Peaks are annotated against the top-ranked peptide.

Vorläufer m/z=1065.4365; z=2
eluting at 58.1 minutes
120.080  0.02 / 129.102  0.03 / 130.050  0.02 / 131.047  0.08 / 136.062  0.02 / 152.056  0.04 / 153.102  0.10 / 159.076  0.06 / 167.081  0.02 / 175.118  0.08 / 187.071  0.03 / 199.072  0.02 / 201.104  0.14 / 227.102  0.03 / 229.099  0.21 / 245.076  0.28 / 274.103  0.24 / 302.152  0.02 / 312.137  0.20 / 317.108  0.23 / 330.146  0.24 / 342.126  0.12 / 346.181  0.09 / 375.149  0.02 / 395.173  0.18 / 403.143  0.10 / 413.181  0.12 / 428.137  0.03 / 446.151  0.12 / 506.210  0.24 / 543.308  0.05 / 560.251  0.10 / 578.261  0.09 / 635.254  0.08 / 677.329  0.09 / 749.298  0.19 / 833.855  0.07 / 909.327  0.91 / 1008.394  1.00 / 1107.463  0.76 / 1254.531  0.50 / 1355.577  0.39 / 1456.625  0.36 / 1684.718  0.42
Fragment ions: [(1008.394, "y8"), (909.327, "y7"), (1107.463, "y9"), (1254.531, "y10"), (1684.718, "y14"), (1355.577, "y11"), (1456.625, "y12"), (245.076, "DE internal"), (506.210, "y4"), (330.146, "PMT internal"), (317.108, "b3"), (229.099, "PM internal"), (312.137, "PMT-H2O internal"), (749.298, "y6"), (201.104, "PM-CO internal"), (446.151, "b4"), (342.126, "DEP internal"), (346.181, "y3"), (677.329, "PMTTFV internal"), (578.261, "PMTTF internal"), (635.254, "y5"), (175.118, "y1"), (131.047, "b1"), (833.855, "y14-H2O++"), (159.076, "AD-CO internal"), (187.071, "AD internal"), (428.137, "b4-H2O"), (227.102, "EP internal"), (120.080, "immonium F")]
Proposed peptide: (+43.01)-SADEPMTTFVVC(+57.02)NEC(+57.02)GNR
Match confidence: low, 45%
Alternative assignments: anything else - low, 55%
Neutral mass: 2128.858 Da

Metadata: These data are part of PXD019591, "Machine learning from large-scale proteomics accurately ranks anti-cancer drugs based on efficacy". Organism(s): Homo sapiens. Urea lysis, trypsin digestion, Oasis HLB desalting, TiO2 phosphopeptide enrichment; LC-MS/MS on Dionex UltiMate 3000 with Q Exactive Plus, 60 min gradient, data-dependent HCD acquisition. Sample conditions: material: cancer cell line. Cleaved with trypsin. The data come from Q Exactive Plus.